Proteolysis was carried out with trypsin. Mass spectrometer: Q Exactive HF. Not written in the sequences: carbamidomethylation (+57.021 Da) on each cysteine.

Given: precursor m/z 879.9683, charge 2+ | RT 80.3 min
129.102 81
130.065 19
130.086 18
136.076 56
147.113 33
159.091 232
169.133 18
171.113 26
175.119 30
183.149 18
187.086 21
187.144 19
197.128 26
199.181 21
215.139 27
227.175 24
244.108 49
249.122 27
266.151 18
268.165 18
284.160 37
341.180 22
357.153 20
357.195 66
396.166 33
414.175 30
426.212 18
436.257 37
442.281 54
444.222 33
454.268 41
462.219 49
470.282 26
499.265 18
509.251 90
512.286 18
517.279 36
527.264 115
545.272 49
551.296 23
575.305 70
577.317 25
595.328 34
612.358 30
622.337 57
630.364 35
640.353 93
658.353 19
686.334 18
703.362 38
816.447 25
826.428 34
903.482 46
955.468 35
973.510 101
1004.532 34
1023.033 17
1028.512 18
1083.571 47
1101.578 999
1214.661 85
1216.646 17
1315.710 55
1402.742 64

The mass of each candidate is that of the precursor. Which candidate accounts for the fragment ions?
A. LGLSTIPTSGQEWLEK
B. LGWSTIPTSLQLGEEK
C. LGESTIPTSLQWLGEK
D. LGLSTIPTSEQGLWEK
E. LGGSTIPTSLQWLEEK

Selected: B, LGWSTIPTSLQLGEEK. Tally of matched b and y ions: 2 for A, 17 for B, 2 for C, 2 for D and 2 for E.

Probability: 99%
Peak labels: 129.102: y1-H2O, 130.086: y1-NH3, 147.113: y1, 159.091: immonium W, 171.113: b2, 187.144: int. TI-CO, 197.128: int. TI-H2O, 215.139: int. TI, 244.108: int. GW, 357.195: b3, 426.212: b4-H2O, 444.222: b4, 462.219: y4, 517.279: a5, 527.264: b5-H2O, 545.272: b5, 551.296: y10++, 575.305: y5, 630.364: a6, 658.353: b6, 686.334: y6-NH3, 703.362: y6, 816.447: y7, 903.482: y8, 1004.532: y9, 1083.571: y10-H2O, 1101.578: y10, 1214.661: y11, 1315.710: y12, 1402.742: y13